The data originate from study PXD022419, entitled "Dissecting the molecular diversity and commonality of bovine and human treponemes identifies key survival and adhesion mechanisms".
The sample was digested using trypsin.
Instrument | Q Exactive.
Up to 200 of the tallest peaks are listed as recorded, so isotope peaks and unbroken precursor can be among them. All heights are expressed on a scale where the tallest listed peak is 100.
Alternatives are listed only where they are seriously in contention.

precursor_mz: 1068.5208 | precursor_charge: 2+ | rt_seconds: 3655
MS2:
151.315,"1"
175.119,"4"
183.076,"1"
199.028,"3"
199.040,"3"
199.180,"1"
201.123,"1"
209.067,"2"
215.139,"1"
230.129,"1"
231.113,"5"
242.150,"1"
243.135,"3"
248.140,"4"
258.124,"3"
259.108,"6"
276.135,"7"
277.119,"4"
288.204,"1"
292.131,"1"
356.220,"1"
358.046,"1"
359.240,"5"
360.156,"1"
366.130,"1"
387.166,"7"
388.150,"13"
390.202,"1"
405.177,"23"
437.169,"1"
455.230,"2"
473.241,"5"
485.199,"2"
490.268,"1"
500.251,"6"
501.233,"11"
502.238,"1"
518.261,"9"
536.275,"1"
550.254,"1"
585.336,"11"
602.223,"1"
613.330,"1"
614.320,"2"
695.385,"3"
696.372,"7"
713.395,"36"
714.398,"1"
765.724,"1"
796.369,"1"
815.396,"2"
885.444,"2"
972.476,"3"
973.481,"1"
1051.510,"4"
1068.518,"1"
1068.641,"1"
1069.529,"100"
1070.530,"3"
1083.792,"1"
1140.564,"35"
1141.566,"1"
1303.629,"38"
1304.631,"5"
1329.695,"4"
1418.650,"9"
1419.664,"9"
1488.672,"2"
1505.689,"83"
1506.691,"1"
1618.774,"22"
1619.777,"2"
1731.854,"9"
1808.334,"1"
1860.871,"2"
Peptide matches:
1. QFELISDYAPSGDQPEAIR, confident
Molecular formula: C94H142N24O33
Share of listed intensity explained: 74%
Neutral mass: 2135.027 Da
Ions assigned:
175.12 y1
201.12 int. IS
215.14 int. EL-28
243.14 int. EL
248.14 a2
258.12 b2-18
259.11 b2-17
276.14 b2
277.12 int. FE
288.20 y2
356.22 int. ELI
359.24 y3
366.13 int. SDY
387.17 b3-18
388.15 b3-17
390.20 int. FEL
405.18 b3
437.17 int. SDYA
485.20 int. PSGDQ
490.27 a4
500.25 b4-18
501.23 b4-17
502.24 b4-17 isotope
518.26 b4
585.34 y5
613.33 b5-18
614.32 b5-17
695.39 y6-18
696.37 y6-17
713.40 y6
714.40 y6 isotope
815.40 b7-18
885.44 y8
972.48 y9
973.48 y9 isotope
1051.51 y10-18
1068.52 precursor^2+
1140.56 y11
1141.57 y11 isotope
1303.63 y12
1304.63 y12 isotope
1418.65 y13
1419.66 y13 isotope
1488.67 y14-17
1505.69 y14
1506.69 y14 isotope
1618.77 y15
1619.78 y15 isotope
1731.85 y16